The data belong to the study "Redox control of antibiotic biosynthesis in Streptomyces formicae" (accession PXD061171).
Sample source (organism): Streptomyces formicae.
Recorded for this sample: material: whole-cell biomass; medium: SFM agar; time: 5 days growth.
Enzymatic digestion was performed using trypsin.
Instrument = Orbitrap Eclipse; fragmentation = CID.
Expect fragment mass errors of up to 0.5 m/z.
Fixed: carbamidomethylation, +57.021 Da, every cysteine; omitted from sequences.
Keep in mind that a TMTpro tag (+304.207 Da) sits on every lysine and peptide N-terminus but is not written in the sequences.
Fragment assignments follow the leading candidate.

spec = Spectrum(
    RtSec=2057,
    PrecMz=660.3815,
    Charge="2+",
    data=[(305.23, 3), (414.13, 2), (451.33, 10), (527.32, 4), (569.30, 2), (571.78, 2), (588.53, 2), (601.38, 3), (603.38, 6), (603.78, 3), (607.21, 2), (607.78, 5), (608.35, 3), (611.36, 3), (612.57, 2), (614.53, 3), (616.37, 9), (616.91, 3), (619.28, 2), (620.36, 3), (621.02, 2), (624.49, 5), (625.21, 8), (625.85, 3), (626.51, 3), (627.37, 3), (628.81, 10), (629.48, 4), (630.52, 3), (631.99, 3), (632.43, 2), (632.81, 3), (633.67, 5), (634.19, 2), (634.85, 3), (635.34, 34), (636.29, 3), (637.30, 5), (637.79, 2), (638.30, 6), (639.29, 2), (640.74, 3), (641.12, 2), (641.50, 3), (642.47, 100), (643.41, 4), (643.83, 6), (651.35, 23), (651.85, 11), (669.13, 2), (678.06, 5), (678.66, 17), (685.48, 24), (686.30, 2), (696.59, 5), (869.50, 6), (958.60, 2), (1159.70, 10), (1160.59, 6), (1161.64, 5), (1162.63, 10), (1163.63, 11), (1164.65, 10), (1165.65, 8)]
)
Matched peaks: 451.33 is y1, 588.53 is y2, 685.48 is y3, 958.60 is y6, 635.34 is b4, 869.50 is b6, 651.35 is precursor-H2O++, 636.29 is b4 iso1, 686.30 is y3 iso1
Sequence: GSGEPHK (prob. 90%)
Formula: C45[13C]14H96N12[15N]4O17
Calculated mass: 1318.7490 Da
Share of listed intensity explained: 23%
Backbone bonds with an ion: 4 of 6
From protein: Large ribosomal subunit protein uL11 (rplK, A0A291QE01)
Location: 91-97
Protein's organism: Streptomyces formicae
Precursor neutral mass: 1318.748 Da
Order taken from the database: S2-E4